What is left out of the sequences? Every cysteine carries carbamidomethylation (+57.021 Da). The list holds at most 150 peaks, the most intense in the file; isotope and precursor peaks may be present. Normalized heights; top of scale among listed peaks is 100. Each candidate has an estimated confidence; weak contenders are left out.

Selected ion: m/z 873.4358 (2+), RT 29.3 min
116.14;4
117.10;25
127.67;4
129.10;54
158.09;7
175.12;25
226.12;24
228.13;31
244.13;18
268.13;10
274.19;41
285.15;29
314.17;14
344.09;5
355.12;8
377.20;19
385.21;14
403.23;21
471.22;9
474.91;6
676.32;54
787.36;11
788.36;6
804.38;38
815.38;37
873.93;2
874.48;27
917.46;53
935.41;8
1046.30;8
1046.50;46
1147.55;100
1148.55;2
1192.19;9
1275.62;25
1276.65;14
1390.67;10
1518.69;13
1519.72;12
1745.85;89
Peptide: VQGADKTEIQGTDEVR
Estimated confidence: 99%
Elemental formula: C71H120N22O29; Theoretical neutral mass: 1744.8592 Da; Precursor mass error: -1.2 ppm; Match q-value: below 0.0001; Order not fixed by the main ion series: V1-Q2, G11-D13
Annotation: y1 175.12, y2 274.19, y3 403.23, y6 676.32, y7 804.38, y8 917.46, y9 1046.50, y10 1147.55, y12 1390.67, b2 228.13, b3 285.15, b5 471.22, y1-NH3 158.09, y7-NH3 787.36, y15-NH3++ 815.38, b3-NH3 268.13, prec 1745.85, internal DK 244.13, y7-NH3 iso1 788.36, y10 iso1 1148.55

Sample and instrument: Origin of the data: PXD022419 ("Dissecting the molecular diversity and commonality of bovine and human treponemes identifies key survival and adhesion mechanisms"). Sample details: material: cell pellet. The protease used was trypsin. The mass spectrometer used for acquisition was Q Exactive.